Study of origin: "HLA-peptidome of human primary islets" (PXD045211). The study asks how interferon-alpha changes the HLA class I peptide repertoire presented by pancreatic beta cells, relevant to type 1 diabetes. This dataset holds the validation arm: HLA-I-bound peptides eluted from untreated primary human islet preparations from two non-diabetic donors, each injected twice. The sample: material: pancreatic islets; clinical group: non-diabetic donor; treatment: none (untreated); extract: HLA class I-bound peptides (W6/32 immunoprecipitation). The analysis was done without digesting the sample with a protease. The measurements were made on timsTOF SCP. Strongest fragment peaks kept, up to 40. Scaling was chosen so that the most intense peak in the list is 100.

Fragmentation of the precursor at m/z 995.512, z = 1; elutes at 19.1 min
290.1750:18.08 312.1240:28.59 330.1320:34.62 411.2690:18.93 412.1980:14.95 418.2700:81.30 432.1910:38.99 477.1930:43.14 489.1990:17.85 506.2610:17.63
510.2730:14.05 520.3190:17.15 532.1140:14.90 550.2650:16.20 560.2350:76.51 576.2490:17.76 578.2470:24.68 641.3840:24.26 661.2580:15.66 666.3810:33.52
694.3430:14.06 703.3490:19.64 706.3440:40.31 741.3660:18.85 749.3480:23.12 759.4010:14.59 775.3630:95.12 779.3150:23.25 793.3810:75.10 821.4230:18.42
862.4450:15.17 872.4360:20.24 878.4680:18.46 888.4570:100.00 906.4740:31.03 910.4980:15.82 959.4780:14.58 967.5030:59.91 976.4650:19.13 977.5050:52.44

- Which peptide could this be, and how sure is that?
  EAEFTKSIA (confident, 99%)

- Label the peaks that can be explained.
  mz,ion
290.18,y(3)
418.27,y(4)
666.38,y(6)
330.13,b(3)
477.19,b(4)
578.25,b(5)
706.34,b(6)
793.38,b(7)
906.47,b(8)
560.24,b(5)-H2O
775.36,b(7)-H2O
888.46,b(8)-H2O
878.47,a(8)
977.51,p-H2O
506.26,internal-EFTK

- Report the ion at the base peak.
  The peak at m/z 888.4570 is b(8)-H2O: the first 8 residues (EAEFTKSI), charge 1+ after loss of water.

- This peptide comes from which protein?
  Signal peptidase complex subunit 2 (SPCS2, Q15005), residues 186 to 194.

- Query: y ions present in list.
  y3, y4 and y6.

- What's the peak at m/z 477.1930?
  Peak at m/z 477.1930, assigned b(4): the first 4 residues (EAEF), charge 1+.